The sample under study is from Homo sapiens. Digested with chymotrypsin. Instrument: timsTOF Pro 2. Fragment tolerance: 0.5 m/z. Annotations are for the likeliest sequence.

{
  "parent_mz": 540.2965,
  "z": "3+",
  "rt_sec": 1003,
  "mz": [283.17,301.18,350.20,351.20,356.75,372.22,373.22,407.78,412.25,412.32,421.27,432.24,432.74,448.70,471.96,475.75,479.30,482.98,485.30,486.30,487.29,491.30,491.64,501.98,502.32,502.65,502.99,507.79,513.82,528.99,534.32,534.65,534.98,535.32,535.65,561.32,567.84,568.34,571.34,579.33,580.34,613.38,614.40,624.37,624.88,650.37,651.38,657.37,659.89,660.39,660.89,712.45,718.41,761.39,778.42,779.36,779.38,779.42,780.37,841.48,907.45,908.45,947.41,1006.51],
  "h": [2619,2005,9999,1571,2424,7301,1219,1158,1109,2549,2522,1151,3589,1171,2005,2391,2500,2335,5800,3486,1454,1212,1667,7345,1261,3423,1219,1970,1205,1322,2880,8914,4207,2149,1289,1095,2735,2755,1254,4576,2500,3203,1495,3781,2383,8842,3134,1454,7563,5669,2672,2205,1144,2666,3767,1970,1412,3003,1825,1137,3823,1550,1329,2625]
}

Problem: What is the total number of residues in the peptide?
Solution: 15 residues in total.

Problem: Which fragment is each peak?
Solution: y3+ 350.20; y5+ 579.33; y6+ 650.37; y7+ 778.42; y8+ 907.45; y9+ 1006.51; y10++ 567.84; y11++ 624.37; y12++ 659.89; y14+++ 501.98; b3+ 301.18; b4+ 372.22; b6+ 613.38; b7+ 712.45; b7++ 356.75; b8+ 841.48; b8++ 421.27; b11++ 571.34; y5-H2O+ 561.32; y7-NH3+ 761.39; b3-H2O+ 283.17; b8-H2O++ 412.25; b14-H2O++ 718.41; b5+ or b9++ 485.30; prec-H2O+++ 534.65; y3+ isotope 351.20; b4+ isotope 373.22; b6+ isotope 614.40; y6+ isotope 651.38; y7+ isotope 779.36; y8+ isotope 908.45

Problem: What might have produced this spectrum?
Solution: DGKAIKVEQATKPSF
Probability: 99%

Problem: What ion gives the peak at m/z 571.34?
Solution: m/z 571.34: b11++, the first 11 residues (DGKAIKVEQAT), charge 2+.